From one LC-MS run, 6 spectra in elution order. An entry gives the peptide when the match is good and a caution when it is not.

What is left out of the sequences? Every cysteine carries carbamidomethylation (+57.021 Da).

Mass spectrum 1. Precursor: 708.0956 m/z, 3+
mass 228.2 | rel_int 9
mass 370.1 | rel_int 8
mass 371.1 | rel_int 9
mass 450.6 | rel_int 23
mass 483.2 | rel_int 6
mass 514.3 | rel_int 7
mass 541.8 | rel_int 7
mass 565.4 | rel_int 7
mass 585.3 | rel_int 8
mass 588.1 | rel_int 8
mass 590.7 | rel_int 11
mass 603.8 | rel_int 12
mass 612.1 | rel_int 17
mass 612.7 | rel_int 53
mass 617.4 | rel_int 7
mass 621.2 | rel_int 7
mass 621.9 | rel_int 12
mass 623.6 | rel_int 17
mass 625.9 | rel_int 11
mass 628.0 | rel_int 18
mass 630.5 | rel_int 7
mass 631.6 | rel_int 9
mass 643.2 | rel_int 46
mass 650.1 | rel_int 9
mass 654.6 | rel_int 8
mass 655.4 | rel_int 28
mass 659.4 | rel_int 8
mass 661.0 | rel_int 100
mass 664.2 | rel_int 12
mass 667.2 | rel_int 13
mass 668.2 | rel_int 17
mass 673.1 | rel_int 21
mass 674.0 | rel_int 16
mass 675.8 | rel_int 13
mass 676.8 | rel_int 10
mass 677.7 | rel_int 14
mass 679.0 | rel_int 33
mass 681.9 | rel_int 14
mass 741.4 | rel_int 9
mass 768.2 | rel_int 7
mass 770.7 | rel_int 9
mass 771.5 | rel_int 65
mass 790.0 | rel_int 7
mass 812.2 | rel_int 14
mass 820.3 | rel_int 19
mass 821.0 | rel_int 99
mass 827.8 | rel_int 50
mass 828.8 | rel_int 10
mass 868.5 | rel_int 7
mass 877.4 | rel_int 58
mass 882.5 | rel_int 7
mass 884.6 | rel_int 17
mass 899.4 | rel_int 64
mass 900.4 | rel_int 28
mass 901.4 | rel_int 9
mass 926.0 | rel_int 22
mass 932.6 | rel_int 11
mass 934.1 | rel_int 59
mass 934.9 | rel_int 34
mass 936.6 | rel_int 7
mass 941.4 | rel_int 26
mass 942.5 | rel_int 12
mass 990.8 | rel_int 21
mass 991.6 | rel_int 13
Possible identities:
#1 AAINIVKKRTKPFKRHQS (0.99)
Mods: none; Calculated monoisotopic mass: 2121.2647 Da; Intensity explained: 39%; From protein: Large ribosomal subunit protein eL32B (rpl3201, O42935); Protein's organism: Schizosaccharomyces pombe; Precursor neutral mass: 2121.265 Da
Peak annotations:
y3: 371.1
y5: 655.4
y7: 899.4
y10 2+: 643.2
y14 2+: 877.4
y14 3+: 585.3
y15 2+: 934.1
y16 2+: 990.8
b4: 370.1
b5: 483.2
b11 2+: 612.7
b16 3+: 630.5
y7-NH3: 882.5
a3: 228.2
b12 2+ or y16 3+: 661.0
y7 iso1: 900.4

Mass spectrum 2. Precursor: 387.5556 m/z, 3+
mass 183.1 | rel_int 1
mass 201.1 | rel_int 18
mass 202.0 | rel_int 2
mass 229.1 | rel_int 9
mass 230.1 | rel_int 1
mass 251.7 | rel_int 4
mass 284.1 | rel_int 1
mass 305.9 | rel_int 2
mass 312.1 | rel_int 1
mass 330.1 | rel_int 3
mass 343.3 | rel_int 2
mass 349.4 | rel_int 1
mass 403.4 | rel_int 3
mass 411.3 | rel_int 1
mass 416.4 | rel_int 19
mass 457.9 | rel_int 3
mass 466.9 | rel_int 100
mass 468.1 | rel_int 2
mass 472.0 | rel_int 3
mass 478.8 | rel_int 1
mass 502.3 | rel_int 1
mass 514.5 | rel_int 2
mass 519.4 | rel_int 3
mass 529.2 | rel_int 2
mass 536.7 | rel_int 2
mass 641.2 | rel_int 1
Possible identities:
#1 DLTVTEVGKKA (0.99)
Mods: none; Calculated monoisotopic mass: 1159.6449 Da; Intensity explained: 83%; From protein: Large ribosomal subunit protein eL38A (rpl3801, Q9USR7); Protein's organism: Schizosaccharomyces pombe; Precursor neutral mass: 1159.645 Da
Peak annotations:
y4: 403.4
y5 2+: 251.7
y8 2+: 416.4
y9 2+: 466.9
b2: 229.1
y9-H2O 2+: 457.9
a2 or y2-NH3: 201.1

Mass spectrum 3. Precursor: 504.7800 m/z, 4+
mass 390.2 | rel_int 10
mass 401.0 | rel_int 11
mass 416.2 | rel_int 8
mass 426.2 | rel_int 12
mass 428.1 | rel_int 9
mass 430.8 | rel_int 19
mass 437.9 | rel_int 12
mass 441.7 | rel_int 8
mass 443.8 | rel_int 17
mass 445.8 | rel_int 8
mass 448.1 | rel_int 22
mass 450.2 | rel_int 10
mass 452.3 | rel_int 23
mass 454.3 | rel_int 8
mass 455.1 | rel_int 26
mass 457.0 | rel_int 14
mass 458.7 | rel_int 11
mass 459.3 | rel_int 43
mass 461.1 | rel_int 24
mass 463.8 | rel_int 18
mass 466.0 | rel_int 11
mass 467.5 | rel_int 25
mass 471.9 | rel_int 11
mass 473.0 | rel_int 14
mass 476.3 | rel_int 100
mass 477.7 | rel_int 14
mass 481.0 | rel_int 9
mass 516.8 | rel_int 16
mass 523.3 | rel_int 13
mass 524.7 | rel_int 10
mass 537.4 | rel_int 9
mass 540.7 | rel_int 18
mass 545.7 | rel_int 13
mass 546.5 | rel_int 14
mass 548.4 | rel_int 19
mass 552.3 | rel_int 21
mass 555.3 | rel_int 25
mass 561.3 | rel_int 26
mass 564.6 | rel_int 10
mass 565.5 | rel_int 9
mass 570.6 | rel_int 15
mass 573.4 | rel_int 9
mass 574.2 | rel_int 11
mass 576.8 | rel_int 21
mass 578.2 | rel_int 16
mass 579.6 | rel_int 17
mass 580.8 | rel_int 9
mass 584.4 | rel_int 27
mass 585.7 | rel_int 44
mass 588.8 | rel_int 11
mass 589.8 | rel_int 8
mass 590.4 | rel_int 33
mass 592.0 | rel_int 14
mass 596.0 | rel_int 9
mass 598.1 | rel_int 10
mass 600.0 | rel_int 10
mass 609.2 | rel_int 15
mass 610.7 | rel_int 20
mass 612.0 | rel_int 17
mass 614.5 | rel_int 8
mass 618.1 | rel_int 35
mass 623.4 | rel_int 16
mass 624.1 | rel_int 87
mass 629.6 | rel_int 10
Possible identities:
#1 DVRRPSGPFRIVKATSTE (0.45)
Precursor neutral mass: 2015.091 Da
Peak annotations:
b16 3+: 590.4

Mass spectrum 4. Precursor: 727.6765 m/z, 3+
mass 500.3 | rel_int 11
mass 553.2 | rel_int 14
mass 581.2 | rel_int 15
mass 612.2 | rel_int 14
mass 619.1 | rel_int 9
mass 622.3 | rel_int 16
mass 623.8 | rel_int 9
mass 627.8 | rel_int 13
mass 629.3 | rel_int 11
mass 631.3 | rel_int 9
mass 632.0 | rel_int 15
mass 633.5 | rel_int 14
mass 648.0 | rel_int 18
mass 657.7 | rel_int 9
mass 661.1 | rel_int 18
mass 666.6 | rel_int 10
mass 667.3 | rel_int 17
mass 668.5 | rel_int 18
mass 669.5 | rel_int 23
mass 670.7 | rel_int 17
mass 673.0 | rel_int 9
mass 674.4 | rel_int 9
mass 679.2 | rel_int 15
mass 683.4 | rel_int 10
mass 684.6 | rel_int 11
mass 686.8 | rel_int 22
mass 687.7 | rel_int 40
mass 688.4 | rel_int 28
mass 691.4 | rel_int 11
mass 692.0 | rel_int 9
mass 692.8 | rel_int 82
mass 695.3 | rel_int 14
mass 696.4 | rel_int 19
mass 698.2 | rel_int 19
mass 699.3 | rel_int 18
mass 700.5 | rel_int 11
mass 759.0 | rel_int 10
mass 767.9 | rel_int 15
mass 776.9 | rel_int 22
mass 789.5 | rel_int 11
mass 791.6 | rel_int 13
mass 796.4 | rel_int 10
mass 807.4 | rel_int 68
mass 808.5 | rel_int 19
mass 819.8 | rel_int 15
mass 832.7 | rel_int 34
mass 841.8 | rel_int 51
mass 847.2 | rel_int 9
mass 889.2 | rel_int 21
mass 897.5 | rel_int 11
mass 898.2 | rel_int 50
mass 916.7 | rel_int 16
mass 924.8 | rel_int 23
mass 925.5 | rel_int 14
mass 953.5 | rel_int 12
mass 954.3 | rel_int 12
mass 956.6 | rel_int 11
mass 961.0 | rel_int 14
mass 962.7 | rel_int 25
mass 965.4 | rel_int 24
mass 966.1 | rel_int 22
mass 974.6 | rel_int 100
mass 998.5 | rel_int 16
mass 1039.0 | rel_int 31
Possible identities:
#1 DAAELETDKSSNLSSNGEVKS (0.99)
Mods: none; Calculated monoisotopic mass: 2180.0081 Da; Intensity explained: 39%; From protein: Lon protease homolog, mitochondrial (pim1, Q09769); Protein's organism: Schizosaccharomyces pombe; Precursor neutral mass: 2180.008 Da
Peak annotations:
y6: 633.5
y8: 807.4
y15 2+: 776.9
y16 2+: 841.8
y17 2+: 898.2
y18 2+: 962.7
b5: 500.3
b6: 629.3
b12 2+: 631.3
b13 2+: 687.7
b19 2+: 974.6
b20 3+: 692.8
y8 iso1: 808.5

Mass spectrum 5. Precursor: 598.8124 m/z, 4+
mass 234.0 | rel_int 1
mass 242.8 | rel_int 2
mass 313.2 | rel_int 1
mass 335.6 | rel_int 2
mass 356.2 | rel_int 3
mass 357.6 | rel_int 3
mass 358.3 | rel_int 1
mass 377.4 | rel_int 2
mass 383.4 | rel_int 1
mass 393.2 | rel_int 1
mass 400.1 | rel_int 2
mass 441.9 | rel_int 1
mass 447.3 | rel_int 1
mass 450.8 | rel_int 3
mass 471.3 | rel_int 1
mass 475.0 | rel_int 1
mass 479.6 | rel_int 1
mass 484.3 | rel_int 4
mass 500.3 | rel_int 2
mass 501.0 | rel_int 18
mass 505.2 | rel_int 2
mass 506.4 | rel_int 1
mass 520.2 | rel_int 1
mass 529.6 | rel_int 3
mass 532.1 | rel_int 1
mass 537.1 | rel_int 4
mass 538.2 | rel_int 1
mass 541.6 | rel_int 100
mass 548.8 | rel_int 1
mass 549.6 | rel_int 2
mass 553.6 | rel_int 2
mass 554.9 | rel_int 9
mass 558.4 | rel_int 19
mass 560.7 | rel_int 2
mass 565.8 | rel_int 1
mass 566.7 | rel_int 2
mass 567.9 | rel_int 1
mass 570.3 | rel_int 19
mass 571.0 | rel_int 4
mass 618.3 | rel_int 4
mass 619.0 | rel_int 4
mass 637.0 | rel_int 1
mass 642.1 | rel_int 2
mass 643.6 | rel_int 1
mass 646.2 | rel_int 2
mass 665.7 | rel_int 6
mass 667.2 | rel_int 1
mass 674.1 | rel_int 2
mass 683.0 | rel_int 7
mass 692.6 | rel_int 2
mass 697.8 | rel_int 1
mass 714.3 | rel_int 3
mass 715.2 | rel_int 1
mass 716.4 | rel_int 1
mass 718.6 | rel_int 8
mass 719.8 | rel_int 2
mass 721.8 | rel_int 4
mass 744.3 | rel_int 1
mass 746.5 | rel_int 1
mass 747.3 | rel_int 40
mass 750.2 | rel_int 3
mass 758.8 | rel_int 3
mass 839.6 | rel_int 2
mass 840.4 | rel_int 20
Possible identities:
#1 DDARKKWGAEQVQIWRRSY (0.99)
Mods: none; Calculated monoisotopic mass: 2391.2196 Da; Intensity explained: 30%; From protein: Phosphoglycerate mutase (gpm1, P36623); Protein's organism: Schizosaccharomyces pombe; Precursor neutral mass: 2391.220 Da
Peak annotations:
y9 2+: 618.3
y10 2+: 683.0
y11 2+: 718.6
y12 2+: 747.3
b6: 714.3
b7 2+: 450.8
b10-H2O 2+: 570.3
a5: 558.4
b6 iso1: 715.2

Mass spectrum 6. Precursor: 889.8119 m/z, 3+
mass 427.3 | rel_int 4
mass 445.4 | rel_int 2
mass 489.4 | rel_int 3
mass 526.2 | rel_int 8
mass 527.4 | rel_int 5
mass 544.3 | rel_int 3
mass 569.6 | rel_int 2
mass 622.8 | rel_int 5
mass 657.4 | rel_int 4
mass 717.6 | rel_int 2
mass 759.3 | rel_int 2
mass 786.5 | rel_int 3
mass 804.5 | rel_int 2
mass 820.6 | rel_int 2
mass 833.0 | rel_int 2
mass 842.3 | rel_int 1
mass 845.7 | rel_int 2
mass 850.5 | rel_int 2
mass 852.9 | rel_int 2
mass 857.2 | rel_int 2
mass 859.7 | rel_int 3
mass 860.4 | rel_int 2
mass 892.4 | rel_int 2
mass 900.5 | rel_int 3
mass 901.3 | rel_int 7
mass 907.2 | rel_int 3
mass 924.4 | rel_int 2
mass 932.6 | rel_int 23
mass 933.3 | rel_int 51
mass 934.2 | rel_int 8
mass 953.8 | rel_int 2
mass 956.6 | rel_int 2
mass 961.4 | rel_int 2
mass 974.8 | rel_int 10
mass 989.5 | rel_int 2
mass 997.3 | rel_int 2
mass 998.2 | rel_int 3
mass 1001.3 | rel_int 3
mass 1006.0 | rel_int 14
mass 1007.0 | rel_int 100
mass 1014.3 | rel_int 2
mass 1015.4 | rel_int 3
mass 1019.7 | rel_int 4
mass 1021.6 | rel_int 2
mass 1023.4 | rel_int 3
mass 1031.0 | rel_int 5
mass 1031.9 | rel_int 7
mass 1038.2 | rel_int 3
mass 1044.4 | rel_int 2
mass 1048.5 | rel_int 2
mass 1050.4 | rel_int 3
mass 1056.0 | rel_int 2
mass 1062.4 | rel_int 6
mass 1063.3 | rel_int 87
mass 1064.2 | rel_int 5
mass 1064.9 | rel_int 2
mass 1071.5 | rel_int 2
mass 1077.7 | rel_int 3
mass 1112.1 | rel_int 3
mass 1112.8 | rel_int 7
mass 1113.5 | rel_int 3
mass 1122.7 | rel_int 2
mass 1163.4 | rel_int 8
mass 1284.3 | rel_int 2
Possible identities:
#1 DVETVIFPQNM(ox)YLITTRQQVKK (0.90)
Mods: oxidation on M11; Calculated monoisotopic mass: 2666.4102 Da; Intensity explained: 14%; From protein: Triosephosphate isomerase (tpi1, P07669); Protein's organism: Schizosaccharomyces pombe; Precursor neutral mass: 2666.414 Da
Peak annotations:
y16 2+: 1006.0
y18 2+: 1112.1
b5: 544.3
b6: 657.4
b17 2+: 1019.7
b4-H2O: 427.3
b5-H2O: 526.2
y15 2+ or b16-H2O 2+: 932.6

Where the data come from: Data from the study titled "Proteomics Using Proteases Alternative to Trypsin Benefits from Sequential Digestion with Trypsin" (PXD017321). This one is from Schizosaccharomyces pombe OY26. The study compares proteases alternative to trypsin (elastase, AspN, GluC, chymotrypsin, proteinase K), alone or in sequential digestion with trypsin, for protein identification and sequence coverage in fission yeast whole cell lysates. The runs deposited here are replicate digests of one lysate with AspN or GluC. Recorded for this sample: strain: oy26; material: whole cell lysate; extract: in-gel digest with AspN. Enzymatic digestion was performed using Asp-N. MS/MS on LTQ Orbitrap Elite, fragmentation by CID. Fragment masses are of low resolution, good to about 0.5 m/z.